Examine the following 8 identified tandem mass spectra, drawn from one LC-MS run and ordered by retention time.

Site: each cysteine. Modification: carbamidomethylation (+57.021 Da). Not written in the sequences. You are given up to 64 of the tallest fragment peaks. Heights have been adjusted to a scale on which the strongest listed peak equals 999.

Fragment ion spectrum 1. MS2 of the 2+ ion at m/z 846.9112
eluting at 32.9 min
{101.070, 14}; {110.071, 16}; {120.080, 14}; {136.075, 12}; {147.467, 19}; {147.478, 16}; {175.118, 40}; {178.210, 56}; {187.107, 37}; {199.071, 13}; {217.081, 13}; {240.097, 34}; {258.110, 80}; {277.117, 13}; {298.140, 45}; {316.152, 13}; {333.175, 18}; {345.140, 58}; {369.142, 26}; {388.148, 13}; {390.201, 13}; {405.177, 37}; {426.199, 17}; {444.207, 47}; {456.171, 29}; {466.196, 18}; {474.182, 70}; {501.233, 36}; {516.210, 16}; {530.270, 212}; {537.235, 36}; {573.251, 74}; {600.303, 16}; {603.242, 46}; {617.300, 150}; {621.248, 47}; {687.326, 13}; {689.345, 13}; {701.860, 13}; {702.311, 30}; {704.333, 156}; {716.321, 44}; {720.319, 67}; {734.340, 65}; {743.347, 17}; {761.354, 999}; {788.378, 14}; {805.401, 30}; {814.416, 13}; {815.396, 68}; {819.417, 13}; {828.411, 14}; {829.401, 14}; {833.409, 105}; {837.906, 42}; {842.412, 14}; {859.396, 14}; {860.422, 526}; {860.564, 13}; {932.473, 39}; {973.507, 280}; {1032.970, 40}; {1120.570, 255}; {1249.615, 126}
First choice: WEQEFLVGSSPGGSGR (probable, 90%)
PTMs: none; Intensity explained: 68%; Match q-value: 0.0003; Observed mass: 1691.808 Da; Residues the ladder does not order: W1-E2, P11-G15
Fragment assignments: Q immonium at 101.070, F immonium at 120.080, y(1) at 175.118, internal-EQ-H2O at 240.097, internal-EQ at 258.110, internal-EF at 277.117, internal-EFL at 390.201, internal-QEF at 405.177, y(6) at 530.270, y(7) at 617.300, y(14)++ at 689.345, y(8) at 704.333, y(9)-H2O at 743.347, y(9) at 761.354, precursor-H2O++ at 837.906, y(10)-H2O at 842.412, y(10) at 860.422, y(11) at 973.507, y(12) at 1120.570, y(13) at 1249.615

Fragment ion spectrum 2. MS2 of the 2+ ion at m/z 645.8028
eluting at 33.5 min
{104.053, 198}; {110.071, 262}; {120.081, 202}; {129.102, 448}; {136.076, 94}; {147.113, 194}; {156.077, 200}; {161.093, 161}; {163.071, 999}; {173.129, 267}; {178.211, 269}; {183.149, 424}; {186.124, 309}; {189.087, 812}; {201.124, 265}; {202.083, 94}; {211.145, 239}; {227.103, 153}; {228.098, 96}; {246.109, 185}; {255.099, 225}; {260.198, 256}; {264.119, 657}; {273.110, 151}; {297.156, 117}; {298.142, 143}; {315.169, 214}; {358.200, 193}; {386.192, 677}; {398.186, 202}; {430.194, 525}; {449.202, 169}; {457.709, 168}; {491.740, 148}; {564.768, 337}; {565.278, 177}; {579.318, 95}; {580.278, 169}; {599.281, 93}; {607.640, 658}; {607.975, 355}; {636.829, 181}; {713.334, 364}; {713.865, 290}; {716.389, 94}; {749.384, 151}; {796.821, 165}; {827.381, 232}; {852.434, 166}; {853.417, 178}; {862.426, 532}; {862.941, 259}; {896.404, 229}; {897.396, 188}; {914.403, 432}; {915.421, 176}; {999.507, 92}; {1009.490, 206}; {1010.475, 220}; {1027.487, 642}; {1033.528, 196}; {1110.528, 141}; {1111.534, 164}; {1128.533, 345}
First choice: GKEDPWNSITSG (secure, 99%)
PTMs: none; Intensity explained: 51%; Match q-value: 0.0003; Observed mass: 1289.591 Da; Residues the ladder does not order: G1-K2, P5-W6, S11-G12
Fragment assignments: internal-TS-CO at 161.093, y(2) at 163.071, internal-SI-CO at 173.129, b(2) at 186.124, internal-TS at 189.087, internal-SI at 201.124, internal-NS at 202.083, y(3)-H2O at 246.109, y(3) at 264.119, b(3)-H2O at 297.156, b(3)-NH3 at 298.142, b(3) at 315.169, internal-PWN at 398.186, b(4) at 430.194, b(8)++ at 457.709, b(10)++ at 564.768, b(10)++ isotope at 565.278, b(11)-H2O++ at 599.281, b(6) at 713.334, b(7) at 827.381, b(8)-H2O at 896.404, b(8)-H2O isotope at 897.396, b(8) at 914.403, b(8) isotope at 915.421, b(9)-H2O at 1009.490, b(9) at 1027.487, b(10)-H2O at 1110.528, b(10)-H2O isotope at 1111.534, b(10) at 1128.533

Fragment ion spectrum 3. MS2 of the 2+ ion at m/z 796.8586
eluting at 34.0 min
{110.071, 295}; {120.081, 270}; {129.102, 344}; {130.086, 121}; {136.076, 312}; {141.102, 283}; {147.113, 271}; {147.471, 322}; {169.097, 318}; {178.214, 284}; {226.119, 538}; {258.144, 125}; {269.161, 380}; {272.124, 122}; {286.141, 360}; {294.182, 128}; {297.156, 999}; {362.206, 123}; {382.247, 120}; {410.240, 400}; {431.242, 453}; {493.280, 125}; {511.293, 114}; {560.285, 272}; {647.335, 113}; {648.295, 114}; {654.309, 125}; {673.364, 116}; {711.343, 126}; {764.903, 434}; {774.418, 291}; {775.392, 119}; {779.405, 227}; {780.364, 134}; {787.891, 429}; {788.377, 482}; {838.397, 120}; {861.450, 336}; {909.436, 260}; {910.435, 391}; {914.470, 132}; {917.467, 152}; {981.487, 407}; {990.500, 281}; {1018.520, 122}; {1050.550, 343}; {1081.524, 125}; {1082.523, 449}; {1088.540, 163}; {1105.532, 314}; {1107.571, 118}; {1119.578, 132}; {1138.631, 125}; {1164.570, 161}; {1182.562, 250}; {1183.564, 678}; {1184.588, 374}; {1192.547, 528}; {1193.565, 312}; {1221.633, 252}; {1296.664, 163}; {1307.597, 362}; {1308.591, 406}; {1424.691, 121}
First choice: DGLDSDESTLEHFK (secure, 99%)
PTMs: none; Intensity explained: 33%; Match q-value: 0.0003; Observed mass: 1591.703 Da; Residues the ladder does not order: D1-L3
Fragment assignments: H immonium at 110.071, F immonium at 120.081, y(1)-H2O at 129.102, y(1)-NH3 at 130.086, y(1) at 147.113, a(3) at 258.144, b(3) at 286.141, y(2) at 294.182, y(3) at 431.242, y(4) at 560.285, y(11)++ at 654.309, y(5) at 673.364, y(6) at 774.418, y(7) at 861.450, y(8) at 990.500, y(9) at 1105.532, y(10) at 1192.547, y(10) isotope at 1193.565, y(11) at 1307.597, y(11) isotope at 1308.591

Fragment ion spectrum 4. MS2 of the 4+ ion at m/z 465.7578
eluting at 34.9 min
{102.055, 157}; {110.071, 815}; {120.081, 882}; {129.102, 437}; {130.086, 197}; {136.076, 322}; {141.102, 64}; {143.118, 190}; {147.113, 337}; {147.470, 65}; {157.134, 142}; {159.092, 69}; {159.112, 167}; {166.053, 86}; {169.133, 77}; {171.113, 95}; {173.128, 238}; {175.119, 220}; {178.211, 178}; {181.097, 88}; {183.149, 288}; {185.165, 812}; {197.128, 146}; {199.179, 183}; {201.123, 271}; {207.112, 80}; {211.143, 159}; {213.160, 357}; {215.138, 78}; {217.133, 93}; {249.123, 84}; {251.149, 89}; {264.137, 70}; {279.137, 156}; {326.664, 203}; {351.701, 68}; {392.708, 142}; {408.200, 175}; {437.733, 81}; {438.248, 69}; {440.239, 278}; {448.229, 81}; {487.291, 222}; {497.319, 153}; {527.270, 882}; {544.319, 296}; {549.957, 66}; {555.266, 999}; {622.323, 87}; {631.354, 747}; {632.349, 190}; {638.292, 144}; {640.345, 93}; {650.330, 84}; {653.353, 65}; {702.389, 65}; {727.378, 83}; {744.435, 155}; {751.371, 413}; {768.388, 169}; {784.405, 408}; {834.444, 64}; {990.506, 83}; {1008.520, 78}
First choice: LVLGGDHSLAIGSISGHAR (probable, 90%)
PTMs: none; Intensity explained: 30%; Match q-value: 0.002; Observed mass: 1859.002 Da; Residues the ladder does not order: L1-V2, L3-D6, H7-I11, G16-A18
Fragment assignments: H immonium at 110.071, y(1) at 175.119, a(2) at 185.165, b(2) at 213.160, y(5)++ at 264.137, y(8)++ at 392.708, y(4) at 440.239, y(5) at 527.270, y(17)+++ at 549.957, y(6) at 640.345, y(13)++ at 653.353, y(7) at 727.378, y(8) at 784.405, b(18)-H2O++ at 834.444

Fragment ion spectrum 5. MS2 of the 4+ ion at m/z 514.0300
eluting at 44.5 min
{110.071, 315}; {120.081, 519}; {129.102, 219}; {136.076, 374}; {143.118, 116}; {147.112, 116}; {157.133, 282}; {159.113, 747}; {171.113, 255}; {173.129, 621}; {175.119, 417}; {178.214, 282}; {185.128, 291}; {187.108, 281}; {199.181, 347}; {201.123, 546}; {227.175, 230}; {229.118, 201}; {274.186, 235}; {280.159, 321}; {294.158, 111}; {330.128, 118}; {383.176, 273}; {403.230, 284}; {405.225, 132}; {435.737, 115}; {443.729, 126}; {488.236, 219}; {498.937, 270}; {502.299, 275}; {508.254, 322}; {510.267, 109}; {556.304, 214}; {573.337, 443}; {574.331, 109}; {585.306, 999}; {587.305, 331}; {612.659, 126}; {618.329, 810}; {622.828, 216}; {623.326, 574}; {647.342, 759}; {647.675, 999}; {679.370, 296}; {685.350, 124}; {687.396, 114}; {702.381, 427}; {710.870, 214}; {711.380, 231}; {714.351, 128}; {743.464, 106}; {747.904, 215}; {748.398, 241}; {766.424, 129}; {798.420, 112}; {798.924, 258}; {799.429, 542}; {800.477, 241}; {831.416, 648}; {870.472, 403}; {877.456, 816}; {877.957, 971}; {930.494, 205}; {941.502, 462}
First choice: LSVSATHLADKVEEAVLDR (secure, 99%)
PTMs: none; Intensity explained: 65%; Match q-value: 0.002; Observed mass: 2052.091 Da; Residues the ladder does not order: D10-K11, L17-D18
Fragment assignments: H immonium at 110.071, internal-AV-CO at 143.118, internal-LA-CO at 157.133, internal-SV-CO at 159.113, internal-AV at 171.113, a(2) at 173.129, y(1) at 175.119, internal-LA at 185.128, internal-SV at 187.108, b(2) at 201.123, internal-VE at 229.118, internal-EEA at 330.128, y(3) at 403.230, b(8)++ at 405.225, y(13)+++ at 498.937, y(4) at 502.299, y(15)+++ at 556.304, y(5) at 573.337, y(5) isotope at 574.331, y(16)+++ at 585.306, y(10)++ at 587.305, y(17)+++ at 618.329, y(11)++ at 622.828, y(18)+++ at 647.342, y(18)+++ isotope at 647.675, y(12)++ at 679.370, y(6)-NH3 at 685.350, y(6) at 702.381, y(13)++ at 747.904, y(13)++ isotope at 748.398, y(14)++ at 798.420, y(7) at 831.416, y(16)++ at 877.456, y(16)++ isotope at 877.957, y(8) at 930.494

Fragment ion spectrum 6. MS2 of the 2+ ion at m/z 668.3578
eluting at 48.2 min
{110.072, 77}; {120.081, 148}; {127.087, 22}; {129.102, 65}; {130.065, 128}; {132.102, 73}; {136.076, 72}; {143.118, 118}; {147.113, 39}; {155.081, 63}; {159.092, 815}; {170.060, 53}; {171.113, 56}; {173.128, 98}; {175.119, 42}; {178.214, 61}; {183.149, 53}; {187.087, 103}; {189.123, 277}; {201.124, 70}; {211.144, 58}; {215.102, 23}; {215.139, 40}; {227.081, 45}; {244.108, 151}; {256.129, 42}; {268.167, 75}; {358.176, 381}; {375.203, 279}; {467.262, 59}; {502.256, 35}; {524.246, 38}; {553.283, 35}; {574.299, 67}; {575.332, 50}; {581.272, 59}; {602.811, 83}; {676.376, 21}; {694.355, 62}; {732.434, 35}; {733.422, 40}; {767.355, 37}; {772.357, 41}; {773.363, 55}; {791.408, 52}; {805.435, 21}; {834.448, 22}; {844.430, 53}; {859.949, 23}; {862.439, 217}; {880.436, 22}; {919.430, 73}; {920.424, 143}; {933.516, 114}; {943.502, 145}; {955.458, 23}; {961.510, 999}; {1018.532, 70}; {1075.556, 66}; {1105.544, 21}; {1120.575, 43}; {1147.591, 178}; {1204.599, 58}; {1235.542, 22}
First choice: GPLLGHTDAVWGL (secure, 99%)
PTMs: none; Intensity explained: 62%; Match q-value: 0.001; Observed mass: 1334.701 Da; Residues the ladder does not order: G1-P2, G5-H6
Fragment assignments: H immonium at 110.072, a(2) at 127.087, y(1) at 132.102, b(2) at 155.081, W immonium at 159.092, y(2)-H2O at 171.113, internal-PL-CO at 183.149, y(2) at 189.123, internal-PL at 211.144, internal-WG at 244.108, b(3) at 268.167, y(3) at 375.203, b(11)++ at 574.299, b(6) at 575.332, b(12)++ at 602.811, b(7) at 676.376, b(8) at 791.408, a(9) at 834.448, b(9)-H2O at 844.430, b(9) at 862.439, y(8)-H2O at 880.436, a(10) at 933.516, b(10)-H2O at 943.502, y(9) at 955.458, b(10) at 961.510, b(11) at 1147.591, b(12) at 1204.599

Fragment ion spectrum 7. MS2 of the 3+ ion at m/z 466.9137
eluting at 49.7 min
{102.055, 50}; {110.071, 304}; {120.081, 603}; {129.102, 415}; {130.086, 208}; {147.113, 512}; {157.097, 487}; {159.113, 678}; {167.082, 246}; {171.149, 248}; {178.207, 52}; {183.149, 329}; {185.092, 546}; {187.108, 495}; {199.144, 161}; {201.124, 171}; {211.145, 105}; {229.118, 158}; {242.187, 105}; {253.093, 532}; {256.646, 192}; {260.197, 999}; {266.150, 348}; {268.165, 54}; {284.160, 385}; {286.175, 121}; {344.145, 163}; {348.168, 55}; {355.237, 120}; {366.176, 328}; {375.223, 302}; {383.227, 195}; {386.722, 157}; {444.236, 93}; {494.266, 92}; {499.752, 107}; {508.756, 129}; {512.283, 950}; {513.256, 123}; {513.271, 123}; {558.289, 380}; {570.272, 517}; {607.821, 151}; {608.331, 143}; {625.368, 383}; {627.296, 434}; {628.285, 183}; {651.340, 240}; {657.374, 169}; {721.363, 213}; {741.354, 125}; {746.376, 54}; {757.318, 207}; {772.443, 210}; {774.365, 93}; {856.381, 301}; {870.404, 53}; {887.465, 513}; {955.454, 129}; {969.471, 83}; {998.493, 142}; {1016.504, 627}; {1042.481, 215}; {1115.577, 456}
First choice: ISDIDETIHDIK (probable, 85%)
PTMs: none; Intensity explained: 33%; Observed mass: 1397.719 Da; Residues the ladder does not order: I1-S2, D3-T7
Fragment assignments: E immonium at 102.055, H immonium at 110.071, y(1)-H2O at 129.102, y(1)-NH3 at 130.086, y(1) at 147.113, b(2) at 201.124, y(2)-H2O at 242.187, y(4)++ at 256.646, y(2) at 260.197, internal-DID at 344.145, internal-IHD at 366.176, y(3) at 375.223, y(4)-H2O at 494.266, y(4) at 512.283, b(10)++ at 570.272, y(5) at 625.368

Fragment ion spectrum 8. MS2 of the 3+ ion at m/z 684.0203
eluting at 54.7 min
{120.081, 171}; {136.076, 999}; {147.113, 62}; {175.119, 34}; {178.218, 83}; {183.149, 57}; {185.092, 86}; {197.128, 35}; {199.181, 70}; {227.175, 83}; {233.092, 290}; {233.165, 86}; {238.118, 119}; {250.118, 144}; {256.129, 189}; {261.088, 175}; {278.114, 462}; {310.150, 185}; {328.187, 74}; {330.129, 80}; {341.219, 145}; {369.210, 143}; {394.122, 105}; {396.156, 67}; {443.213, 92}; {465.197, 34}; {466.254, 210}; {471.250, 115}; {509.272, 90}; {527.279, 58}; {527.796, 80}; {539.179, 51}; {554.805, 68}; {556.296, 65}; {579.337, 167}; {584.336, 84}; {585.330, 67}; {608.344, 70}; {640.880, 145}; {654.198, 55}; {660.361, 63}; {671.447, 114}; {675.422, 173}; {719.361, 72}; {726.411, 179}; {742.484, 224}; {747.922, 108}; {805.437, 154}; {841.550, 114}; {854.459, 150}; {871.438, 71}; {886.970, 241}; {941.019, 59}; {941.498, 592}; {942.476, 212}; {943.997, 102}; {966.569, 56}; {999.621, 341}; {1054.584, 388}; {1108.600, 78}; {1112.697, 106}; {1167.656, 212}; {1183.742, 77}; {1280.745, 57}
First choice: YNYDDVLLLSQFIRPHG (secure, 99%)
PTMs: none; Intensity explained: 61%; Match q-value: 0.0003; Observed mass: 2049.039 Da; Residues the ladder does not order: D5-V6, P15-G17
Fragment assignments: F immonium at 120.081, Y immonium at 136.076, internal-LL-CO at 199.181, internal-LL at 227.175, a(2) at 250.118, b(2)-NH3 at 261.088, b(2) at 278.114, y(3) at 310.150, internal-DVL at 328.187, internal-DDV at 330.129, internal-YDD at 394.122, internal-DDVL at 443.213, y(4) at 466.254, y(8)++ at 471.250, y(9)++ at 527.796, b(4)-NH3 at 539.179, y(5) at 579.337, y(10)++ at 584.336, y(11)++ at 640.880, b(5)-NH3 at 654.198, y(6) at 726.411, y(13)++ at 747.922, y(14)++ at 805.437, y(7) at 854.459, y(15)++ at 886.970, y(8) at 941.498, y(16)++ at 943.997, y(9) at 1054.584, y(10) at 1167.656, y(11) at 1280.745

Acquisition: Note that the data were acquired on Orbitrap Fusion ETD with HCD fragmentation. Sample: chemically synthesised peptides.